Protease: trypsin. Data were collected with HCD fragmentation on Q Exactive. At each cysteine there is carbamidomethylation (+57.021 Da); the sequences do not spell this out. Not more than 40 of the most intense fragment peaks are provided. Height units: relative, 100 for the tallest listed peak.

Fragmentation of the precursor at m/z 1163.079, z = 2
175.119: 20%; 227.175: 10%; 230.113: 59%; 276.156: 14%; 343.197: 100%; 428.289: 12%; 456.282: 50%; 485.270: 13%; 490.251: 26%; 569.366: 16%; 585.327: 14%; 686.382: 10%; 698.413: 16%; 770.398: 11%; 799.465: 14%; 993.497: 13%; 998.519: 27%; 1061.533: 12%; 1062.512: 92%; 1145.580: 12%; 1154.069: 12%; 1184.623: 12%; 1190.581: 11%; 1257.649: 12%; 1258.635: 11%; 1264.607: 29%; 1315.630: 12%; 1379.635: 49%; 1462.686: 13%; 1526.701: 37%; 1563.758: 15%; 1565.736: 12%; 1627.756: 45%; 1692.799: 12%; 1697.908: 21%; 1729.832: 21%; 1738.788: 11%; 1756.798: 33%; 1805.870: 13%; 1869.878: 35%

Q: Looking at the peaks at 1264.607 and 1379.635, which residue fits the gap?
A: The step is 115.028; aspartate (D) has residue mass 115.027 and matches it.

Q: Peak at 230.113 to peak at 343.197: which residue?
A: Observed difference: 113.084. Matching residue: leucine or isoleucine (L/I). Residue mass: 113.084.

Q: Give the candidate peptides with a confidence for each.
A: TQLILETFDTTPQM[+15.9949]TVDVEK (confidence 99%)

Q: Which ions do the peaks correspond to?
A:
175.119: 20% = none; 227.175: 10% = LI internal; 230.113: 59% = b2+; 276.156: 14% = y2+; 343.197: 100% = b3+; 428.289: 12% = a4+; 456.282: 50% = b4+; 485.270: 13% = none; 490.251: 26% = y4+; 569.366: 16% = b5+; 585.327: 14% = none; 686.382: 10% = none; 698.413: 16% = b6+; 770.398: 11% = none; 799.465: 14% = none; 993.497: 13% = none; 998.519: 27% = y9-CH4SO+; 1061.533: 12% = none; 1062.512: 92% = y9+; 1145.580: 12% = b10-NH3+; 1154.069: 12% = p-H2O++; 1184.623: 12% = none; 1190.581: 11% = none; 1257.649: 12% = none; 1258.635: 11% = none; 1264.607: 29% = y11+; 1315.630: 12% = y12-CH4SO+; 1379.635: 49% = y12+; 1462.686: 13% = none; 1526.701: 37% = y13+; 1563.758: 15% = y14-CH4SO+; 1565.736: 12% = none; 1627.756: 45% = y14+; 1692.799: 12% = y15-CH4SO+; 1697.908: 21% = none; 1729.832: 21% = none; 1738.788: 11% = y15-H2O+; 1756.798: 33% = y15+; 1805.870: 13% = y16-CH4SO+; 1869.878: 35% = y16+

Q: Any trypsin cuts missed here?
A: No.

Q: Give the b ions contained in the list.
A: b2, b3, b4, b5 and b6.

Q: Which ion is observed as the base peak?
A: The annotation at m/z 343.197 is b3+, which stands for the first 3 residues (TQL), charge 1+.

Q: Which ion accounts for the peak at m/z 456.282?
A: Ion: b4+. m/z: 456.282. Corresponds to the first 4 residues (TQLI), charge 1+.